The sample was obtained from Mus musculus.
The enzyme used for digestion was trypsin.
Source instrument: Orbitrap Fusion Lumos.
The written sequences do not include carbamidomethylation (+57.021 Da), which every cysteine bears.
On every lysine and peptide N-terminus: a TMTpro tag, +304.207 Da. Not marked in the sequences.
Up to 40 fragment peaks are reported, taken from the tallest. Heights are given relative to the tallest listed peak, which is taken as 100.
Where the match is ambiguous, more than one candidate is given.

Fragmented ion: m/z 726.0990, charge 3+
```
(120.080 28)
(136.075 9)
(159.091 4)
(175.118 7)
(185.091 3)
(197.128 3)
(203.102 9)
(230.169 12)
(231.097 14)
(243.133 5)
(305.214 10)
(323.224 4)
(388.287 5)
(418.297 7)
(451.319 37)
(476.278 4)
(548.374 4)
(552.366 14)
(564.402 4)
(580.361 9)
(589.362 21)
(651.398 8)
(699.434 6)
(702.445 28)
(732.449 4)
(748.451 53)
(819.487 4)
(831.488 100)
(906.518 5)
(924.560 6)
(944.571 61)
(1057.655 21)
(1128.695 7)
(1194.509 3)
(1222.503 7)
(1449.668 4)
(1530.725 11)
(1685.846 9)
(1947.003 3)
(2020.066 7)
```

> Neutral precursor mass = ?
The neutral mass is 2175.275 Da, from (m/z − 1.00728) × 3.

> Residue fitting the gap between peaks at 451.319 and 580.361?
Observed 129.042, residue mass 129.043, matched to glutamate (E).

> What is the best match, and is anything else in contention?
GNLLELLAAASAPAEK - 99%

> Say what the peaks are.
243.133 is int LE, 305.214 is cleaved tag, 451.319 is y1, 476.278 is b2, 580.361 is y2, 589.362 is b3, 651.398 is y3, 702.445 is b4, 748.451 is y4, 819.487 is y5, 831.488 is b5, 906.518 is y6, 944.571 is b6, 1057.655 is b7, 1128.695 is b8